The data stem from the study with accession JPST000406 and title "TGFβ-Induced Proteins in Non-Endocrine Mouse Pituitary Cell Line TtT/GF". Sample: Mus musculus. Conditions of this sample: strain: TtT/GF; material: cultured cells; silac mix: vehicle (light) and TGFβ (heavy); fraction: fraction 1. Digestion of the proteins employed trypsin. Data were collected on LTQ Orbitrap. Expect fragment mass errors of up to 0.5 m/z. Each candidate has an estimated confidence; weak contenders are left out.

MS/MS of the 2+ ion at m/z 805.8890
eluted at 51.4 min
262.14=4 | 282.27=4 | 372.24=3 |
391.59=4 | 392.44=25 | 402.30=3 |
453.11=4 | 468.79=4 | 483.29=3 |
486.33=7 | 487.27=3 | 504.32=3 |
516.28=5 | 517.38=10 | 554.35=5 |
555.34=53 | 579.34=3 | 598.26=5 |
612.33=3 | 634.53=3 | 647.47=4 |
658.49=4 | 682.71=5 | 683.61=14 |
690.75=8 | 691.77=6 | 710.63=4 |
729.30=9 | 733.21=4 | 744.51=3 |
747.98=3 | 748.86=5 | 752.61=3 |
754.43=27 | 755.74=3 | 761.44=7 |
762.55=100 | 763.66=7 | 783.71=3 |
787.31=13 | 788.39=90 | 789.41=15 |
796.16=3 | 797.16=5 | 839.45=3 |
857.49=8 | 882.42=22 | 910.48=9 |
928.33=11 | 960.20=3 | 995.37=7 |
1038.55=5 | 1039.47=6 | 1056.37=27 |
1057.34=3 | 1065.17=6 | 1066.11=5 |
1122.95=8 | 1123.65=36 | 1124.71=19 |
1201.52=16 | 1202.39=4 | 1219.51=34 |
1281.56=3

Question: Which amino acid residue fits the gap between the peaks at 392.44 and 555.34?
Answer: Between the peaks lies a gap of 162.90, matching tyrosine (Y), for which the residue mass is 163.06.

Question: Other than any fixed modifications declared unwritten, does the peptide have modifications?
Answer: Yep: a heavy SILAC label on R13.

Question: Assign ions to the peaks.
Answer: 392.44: y(3) +PNR[Label:13C(6)] | 555.34: y(4) +Y | 754.43: y(6) +AQ | 882.42: y(7) +Q | 729.30: b(6) | 857.49: b(7) +Q | 928.33: b(8) +A | 1056.37: b(9) +Q | 1219.51: b(10) +Y | 598.26: b(5)-H2O | 839.45: b(7)-H2O | 910.48: b(8)-H2O | 1038.55: b(9)-H2O | 1039.47: b(9)-NH3 | 1201.52: b(10)-H2O | 683.61: y(5) or y(11)++ | 1057.34: b(9) 13C

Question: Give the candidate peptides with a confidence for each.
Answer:
* EDLEELQAQYPNR[Label:13C(6)]: 0.99

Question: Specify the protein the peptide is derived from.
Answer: NADH-cytochrome b5 reductase 1 (Cyb5r1, Q9DB73), residues 224 to 236.